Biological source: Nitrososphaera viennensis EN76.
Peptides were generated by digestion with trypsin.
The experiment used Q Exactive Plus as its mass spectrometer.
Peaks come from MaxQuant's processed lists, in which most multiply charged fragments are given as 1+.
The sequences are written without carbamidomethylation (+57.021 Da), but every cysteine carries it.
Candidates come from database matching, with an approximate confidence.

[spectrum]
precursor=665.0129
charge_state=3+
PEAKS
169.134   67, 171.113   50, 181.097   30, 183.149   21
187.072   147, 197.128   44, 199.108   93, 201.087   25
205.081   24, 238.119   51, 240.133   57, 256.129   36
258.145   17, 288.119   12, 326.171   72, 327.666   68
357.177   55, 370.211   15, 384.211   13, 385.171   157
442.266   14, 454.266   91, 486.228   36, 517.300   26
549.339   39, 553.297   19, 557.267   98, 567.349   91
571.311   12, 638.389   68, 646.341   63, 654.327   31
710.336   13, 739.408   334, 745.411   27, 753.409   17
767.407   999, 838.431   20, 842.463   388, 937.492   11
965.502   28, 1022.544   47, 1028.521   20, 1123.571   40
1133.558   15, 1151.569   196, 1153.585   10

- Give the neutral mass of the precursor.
  It comes to 1992.017 Da, via (m/z − 1.00728) × 3.

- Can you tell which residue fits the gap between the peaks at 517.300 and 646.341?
  Subtraction gives 129.041, which matches the residue mass of glutamate (E) (129.043).

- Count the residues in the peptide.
  A total of 19 residues.

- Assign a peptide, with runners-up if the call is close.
  VDRDAPLPTGEPVEKIAEG
Match confidence: 99%

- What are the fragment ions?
  205.081 = y2, 517.300 = y5, 646.341 = y6, 745.411 = y7, 842.463 = y8, 1028.521 = y10, 486.228 = b4, 557.267 = b5, 654.327 = b6, 327.666 = b6^2, 767.407 = b7, 384.211 = b7^2, 965.502 = b9, 1022.544 = b10, 1151.569 = b11, 187.072 = y2-H2O, 1133.558 = b11-H2O, 739.408 = a7, 1123.571 = a11, 169.134 = internal-PV-CO, 171.113 = internal-PT-CO, 181.097 = internal-PT-H2O, 197.128 = internal-PV, 199.108 = internal-PT, 201.087 = internal-AE, 238.119 = internal-PTG-H2O, 240.133 = internal-EK-H2O, 256.129 = internal-PTG, 258.145 = internal-EK, 288.119 = internal-TGE, 326.171 = internal-EPV, 385.171 = internal-PTGE, 442.266 = internal-EKIA, 454.266 = internal-PVEK, 567.349 = internal-PVEKI, 638.389 = internal-PVEKIA

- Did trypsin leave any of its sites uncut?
  2; cleavage was missed after R3 and K15.